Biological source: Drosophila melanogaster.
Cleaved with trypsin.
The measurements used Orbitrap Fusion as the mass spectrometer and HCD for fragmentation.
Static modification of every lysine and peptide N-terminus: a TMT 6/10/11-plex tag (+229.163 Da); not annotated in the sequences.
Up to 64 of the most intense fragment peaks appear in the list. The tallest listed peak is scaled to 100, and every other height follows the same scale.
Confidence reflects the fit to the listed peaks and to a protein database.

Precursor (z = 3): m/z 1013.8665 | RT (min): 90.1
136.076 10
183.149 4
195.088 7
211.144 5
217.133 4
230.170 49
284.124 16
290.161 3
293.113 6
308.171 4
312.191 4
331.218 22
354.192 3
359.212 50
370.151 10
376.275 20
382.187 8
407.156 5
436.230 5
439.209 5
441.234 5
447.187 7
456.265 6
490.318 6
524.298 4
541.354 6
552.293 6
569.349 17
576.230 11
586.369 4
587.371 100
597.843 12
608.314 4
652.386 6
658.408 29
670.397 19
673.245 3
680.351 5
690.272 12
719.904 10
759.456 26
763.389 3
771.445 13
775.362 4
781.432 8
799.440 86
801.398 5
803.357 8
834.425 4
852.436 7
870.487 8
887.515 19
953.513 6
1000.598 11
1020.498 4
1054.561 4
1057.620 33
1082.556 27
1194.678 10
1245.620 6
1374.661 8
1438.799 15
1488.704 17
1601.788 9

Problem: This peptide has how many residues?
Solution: 23 residues in total.

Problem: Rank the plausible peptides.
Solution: EPLTEPGEYENLPFHGLQTAPNK (99%)

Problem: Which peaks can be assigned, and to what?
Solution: {"imm. Y": 136.076, "int. PL-CO": 183.149, "int. HG": 195.088, "int. PL": 211.144, "cleaved tag": 230.170, "int. EPG": 284.124, "int. EY": 293.113, "int. HGL": 308.171, "int. PLT": 312.191, "a1": 331.218, "b1": 359.212, "y1": 376.275, "int. PFH": 382.187, "int. YEN": 407.156, "int. HGLQ": 436.230, "int. PFHG": 439.209, "int. PLTE": 441.234, "int. PGEY": 447.187, "b2": 456.265, "y2": 490.318, "a3": 541.354, "int. PFHGL": 552.293, "b3": 569.349, "int. PGEYE": 576.230, "y3": 587.371, "y9^2": 597.843, "b4-H2O": 652.386, "y4": 658.408, "b4": 670.397, "int. PFHGLQ": 680.351, "int. PGEYEN": 690.272, "y11^2": 719.904, "y5": 759.456, "a5": 771.445, "b5-H2O": 781.432, "b5": 799.440, "y6-NH3": 870.487, "y6": 887.515, "b7": 953.513, "y7": 1000.598, "b16^2": 1020.498, "a8": 1054.561, "y8": 1057.620, "b8": 1082.556, "y9": 1194.678, "b9": 1245.620, "b10": 1374.661, "y11": 1438.799, "b11": 1488.704, "b12": 1601.788}

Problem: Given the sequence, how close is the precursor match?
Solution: The calculated m/z equals 1013.8658; accordingly, the error equals +0.7 ppm.

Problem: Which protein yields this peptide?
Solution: MIP14101p (CG32458-RA, D0IQL8), residues 357 to 379; number of other genes with the same peptide: 2.